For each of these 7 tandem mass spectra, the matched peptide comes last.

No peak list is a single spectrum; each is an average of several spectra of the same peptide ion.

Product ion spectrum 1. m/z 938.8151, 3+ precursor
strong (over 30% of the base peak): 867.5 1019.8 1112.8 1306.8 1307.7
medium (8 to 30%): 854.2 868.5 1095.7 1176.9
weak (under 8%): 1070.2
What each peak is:
- 867.5: y7
- 1306.8: y11
- 854.2: y15^2+
- 1019.8: y18^2+ +ESD
- 1112.8: y20^2+ +SV
- 1176.9: y21^2+ +Q
- 868.5: y7 M+1
- 1307.7: y11 M+1
Shortlist: {"AIYDQSVESDSSLIPDVKPNVPWVR": 0.90}

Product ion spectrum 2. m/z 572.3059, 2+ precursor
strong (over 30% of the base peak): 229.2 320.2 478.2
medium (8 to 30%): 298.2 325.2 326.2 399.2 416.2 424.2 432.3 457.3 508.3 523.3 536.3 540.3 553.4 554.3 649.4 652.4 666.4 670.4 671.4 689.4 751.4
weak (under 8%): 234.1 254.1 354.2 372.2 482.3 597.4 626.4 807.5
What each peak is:
- 320.2: y3 +GPF
- 478.2: y5 +GT
- 229.2: b2 +LD
- 553.4: b5 +LNP
- 666.4: b6 +I
- 325.2: b3-17
- 536.3: b5-17
- 649.4: b6-17
- 807.5: b8-17
Shortlist: {"LDLNPIGTGPF": 0.90}

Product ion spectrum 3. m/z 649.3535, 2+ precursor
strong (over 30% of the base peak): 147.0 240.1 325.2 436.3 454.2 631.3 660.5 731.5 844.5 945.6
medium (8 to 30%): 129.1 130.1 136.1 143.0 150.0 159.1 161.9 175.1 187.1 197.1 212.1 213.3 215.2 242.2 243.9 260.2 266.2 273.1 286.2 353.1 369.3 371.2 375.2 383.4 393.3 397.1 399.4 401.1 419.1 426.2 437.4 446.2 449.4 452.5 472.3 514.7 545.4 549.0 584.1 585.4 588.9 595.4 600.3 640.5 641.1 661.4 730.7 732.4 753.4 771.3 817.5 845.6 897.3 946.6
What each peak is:
- 147.0: y1 +K
- 260.2: y2 +I
- 375.2: y3 +D
- 446.2: y4 +A
- 545.4: y5 +V
- 660.5: y6 +D
- 731.5: y7 +A
- 844.5: y8 +L
- 945.6: y9 +T
- 240.1: b2 +Q[Gln->pyro-Glu]Q
- 353.1: b3 +I
- 454.2: b4 +T
- 753.4: b7 +LAD
- 129.1: y1-18
- 436.3: b4-18
- 212.1: a2
- 325.2: a3
- 426.2: a4
- 640.5: precursor-18^2+
- 437.4: b4-18 M+1
- 661.4: y6 M+1
- 732.4: y7 M+1
- 845.6: y8 M+1
- 946.6: y9 M+1
Shortlist: {"Q[Gln->pyro-Glu]QITLADVADIK": 0.99}

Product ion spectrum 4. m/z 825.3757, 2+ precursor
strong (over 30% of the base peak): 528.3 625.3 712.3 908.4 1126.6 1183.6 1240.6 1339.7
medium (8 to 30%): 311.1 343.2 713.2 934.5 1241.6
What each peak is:
- 311.1: y2 +EY
- 625.3: b6
- 712.3: b7 +S
- 908.4: b9 +PV
- 528.3: b10^2+ +F
- 1126.6: b11 +A
- 1183.6: b12 +G
- 1240.6: b13 +G
- 1339.7: b14 +V
- 713.2: b7 M+1
- 1241.6: b13 M+1
Shortlist: {"DHDTGVSPVFAGGVEY": 0.99}

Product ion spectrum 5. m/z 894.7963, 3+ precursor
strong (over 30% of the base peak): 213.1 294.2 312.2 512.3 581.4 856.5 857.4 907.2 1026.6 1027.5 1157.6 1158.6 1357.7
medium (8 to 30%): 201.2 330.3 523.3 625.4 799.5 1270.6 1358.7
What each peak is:
- 312.2: y2 +HR
- 581.4: y5 +PAT
- 799.5: y7 +AF
- 856.5: y8 +G
- 1026.6: y10 +GL
- 1157.6: y11 +M
- 1270.6: y12 +L
- 1357.7: y13 +S
- 907.2: y17^2+
- 330.3: b3 +ETV
- 294.2: y2-18
- 213.1: b2-18
- 512.3: b5-18
- 625.4: b6-18
- 1027.5: y10 M+1
- 1158.6: y11 M+1
- 1358.7: y13 M+1
Shortlist: {"ETVEALNLPVVC[Carbamidomethyl]SLMGLGAFPATHR": 0.90}

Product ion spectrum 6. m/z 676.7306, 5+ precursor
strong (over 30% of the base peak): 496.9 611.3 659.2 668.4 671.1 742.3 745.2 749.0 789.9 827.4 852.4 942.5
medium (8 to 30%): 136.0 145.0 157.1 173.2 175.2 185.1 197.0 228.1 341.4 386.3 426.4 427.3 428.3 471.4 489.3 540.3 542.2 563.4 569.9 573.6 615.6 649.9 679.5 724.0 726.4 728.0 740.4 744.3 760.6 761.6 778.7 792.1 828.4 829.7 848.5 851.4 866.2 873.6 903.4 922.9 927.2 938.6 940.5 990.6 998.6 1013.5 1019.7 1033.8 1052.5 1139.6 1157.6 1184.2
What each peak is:
- 175.2: y1 +R
- 427.3: y3 +HD
- 540.3: y4 +L
- 611.3: y5 +A
- 742.3: y6 +M
- 942.5: y8 +SL
- 778.7: y13^2+
- 744.3: y18^3+
- 827.4: y20^3+ +IH
- 903.4: y22^3+ +NI
- 489.3: b4
- 157.1: y1-18
- 542.2: b5-18
- 789.9: y19^3+ or b19^3+
- 1013.5: y9 or b9
- 1184.2: y19^2+ or b19^2+
- 136.0: Y immonium
Shortlist: {"Q[Gln->pyro-Glu]YITALNIIHYMHDKYSYEASLMALHDR": 0.99}

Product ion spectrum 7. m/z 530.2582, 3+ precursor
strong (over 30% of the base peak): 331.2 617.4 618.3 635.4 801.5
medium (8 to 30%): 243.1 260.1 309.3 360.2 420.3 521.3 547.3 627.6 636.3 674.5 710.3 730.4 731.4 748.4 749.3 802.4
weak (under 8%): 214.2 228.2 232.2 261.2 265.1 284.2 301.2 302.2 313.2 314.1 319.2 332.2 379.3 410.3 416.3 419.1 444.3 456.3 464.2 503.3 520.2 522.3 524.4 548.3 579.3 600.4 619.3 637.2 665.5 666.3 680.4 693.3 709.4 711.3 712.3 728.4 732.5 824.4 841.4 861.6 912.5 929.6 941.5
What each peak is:
- 232.2: y2 +GR
- 319.2: y3 +S
- 420.3: y4 +T
- 521.3: y5 +T
- 635.4: y6 +N
- 748.4: y7 +I
- 861.6: y8 +I
- 709.4: y12^2+
- 464.2: b4
- 728.4: b6 +TY
- 841.4: b7 +I
- 214.2: y2-18
- 503.3: y5-18
- 617.4: y6-18
- 730.4: y7-18
- 284.2: b3-17
- 547.3: b5-18
- 710.3: b6-18
- 522.3: y5 M+1
- 618.3: y6-18 M+1
- 636.3: y6 M+1
- 749.3: y7 M+1
Shortlist: {"NGEYTYIINTTSGR": 0.99}

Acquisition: Sample from Escherichia coli. Acquired with HCD fragmentation. The fragment scans are low resolution (about ±0.5 m/z).